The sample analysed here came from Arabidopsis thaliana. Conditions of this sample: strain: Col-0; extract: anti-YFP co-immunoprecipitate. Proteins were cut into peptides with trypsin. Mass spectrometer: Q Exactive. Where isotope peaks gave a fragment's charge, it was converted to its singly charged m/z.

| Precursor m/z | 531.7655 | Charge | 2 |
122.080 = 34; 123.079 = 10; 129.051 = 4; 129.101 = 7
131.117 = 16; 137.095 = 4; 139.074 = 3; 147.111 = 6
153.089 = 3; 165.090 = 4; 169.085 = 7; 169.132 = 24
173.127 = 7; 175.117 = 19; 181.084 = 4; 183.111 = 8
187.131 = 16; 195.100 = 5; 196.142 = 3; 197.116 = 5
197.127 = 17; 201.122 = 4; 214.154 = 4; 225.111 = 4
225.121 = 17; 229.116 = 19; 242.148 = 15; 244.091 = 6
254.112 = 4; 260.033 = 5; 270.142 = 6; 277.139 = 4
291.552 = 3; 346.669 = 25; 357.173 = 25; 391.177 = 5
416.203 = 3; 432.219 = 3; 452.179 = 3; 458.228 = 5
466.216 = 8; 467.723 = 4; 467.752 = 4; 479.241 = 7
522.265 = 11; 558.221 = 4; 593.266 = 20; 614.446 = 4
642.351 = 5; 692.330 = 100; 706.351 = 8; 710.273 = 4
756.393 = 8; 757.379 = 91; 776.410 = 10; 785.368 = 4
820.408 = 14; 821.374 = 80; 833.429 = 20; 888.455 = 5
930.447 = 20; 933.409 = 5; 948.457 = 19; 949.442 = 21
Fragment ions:
mz,ion
175.12,y1
214.15,a2
225.12,b2-NH3
242.15,b2
357.17,b3
458.23,y4-CH4SO
466.22,y8-H2O++
593.27,y5
642.35,y6-CH4SO
706.35,y6
757.38,y7-CH4SO
821.37,y7
Peptide: IQDIAM(+15.99)AER, 99%
Modified residues: oxidation on M6
Elemental formula: C43H75N13O16S
Calculated monoisotopic mass: 1061.5175 Da
Mass error: -1.0 ppm
Explained intensity: 35%
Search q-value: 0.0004